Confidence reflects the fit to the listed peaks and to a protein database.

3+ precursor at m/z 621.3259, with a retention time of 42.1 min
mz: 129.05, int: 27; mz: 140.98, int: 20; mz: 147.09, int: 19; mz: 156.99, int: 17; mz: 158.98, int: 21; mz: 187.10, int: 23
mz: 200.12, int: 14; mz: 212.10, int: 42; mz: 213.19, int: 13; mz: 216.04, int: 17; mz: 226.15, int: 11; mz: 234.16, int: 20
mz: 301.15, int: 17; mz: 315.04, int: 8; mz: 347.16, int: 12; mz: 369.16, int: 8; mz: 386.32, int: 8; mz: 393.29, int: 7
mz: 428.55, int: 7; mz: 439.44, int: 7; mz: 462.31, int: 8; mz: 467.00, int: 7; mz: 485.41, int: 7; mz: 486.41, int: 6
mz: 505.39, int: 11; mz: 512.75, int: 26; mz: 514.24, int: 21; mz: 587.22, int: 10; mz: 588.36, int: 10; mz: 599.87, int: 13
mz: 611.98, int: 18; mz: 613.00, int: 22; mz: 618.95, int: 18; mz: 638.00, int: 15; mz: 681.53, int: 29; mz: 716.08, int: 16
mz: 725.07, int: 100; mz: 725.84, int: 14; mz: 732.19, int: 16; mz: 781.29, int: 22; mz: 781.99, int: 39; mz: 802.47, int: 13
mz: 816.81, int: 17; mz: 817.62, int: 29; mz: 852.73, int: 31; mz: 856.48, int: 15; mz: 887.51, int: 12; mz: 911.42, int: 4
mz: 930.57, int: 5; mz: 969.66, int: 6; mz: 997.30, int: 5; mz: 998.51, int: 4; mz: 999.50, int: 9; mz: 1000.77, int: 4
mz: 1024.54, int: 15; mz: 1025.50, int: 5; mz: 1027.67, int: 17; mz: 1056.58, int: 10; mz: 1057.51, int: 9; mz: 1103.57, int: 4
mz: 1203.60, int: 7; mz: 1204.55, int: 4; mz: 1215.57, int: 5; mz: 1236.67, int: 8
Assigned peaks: 725.07 -> y13++ | 212.10 -> b3-H2O | 852.73 -> y16++ | 681.53 -> y12++ | 129.05 -> y1-H2O | 781.29 -> y14++ | 158.98 -> b2 | 234.16 -> y2 | 140.98 -> b2-H2O | 147.09 -> y1 | 216.04 -> y2-H2O | 301.15 -> b4 | 816.81 -> y15++ | 716.08 -> y13-H2O++ | 638.00 -> y11++ | 856.48 -> y7 | 347.16 -> y3 | 588.36 -> b7 | 1056.58 -> y9 | 462.31 -> y4 | 386.32 -> a5 | 485.41 -> y8++ | 1203.60 -> y10 | 969.66 -> y8 | 1204.55 -> y10 iso1
Plausible peptides:
1. GTAALSSAFSLHEKDLSK - 99%
PTMs: none | Elemental formula: C81H132N22O28 | Theoretical neutral mass: 1860.9581 Da | Explained intensity: 51% | Protein: Protein piccolo (Pclo, Q9QYX7) | Observed mass: 1860.956 Da | Stretches of unproven order: G1-T2, H12-K14

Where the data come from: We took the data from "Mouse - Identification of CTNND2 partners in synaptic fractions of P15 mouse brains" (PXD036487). The sample analysed here came from Mus musculus. Conditions of this sample: strain: Swiss; material: brain synaptic membrane fraction; time: postnatal day 15. Peptides were produced with trypsin as the protease. Fragmentation by HCD; spectra measured on Orbitrap Fusion. Expect fragment mass errors of up to 0.5 m/z.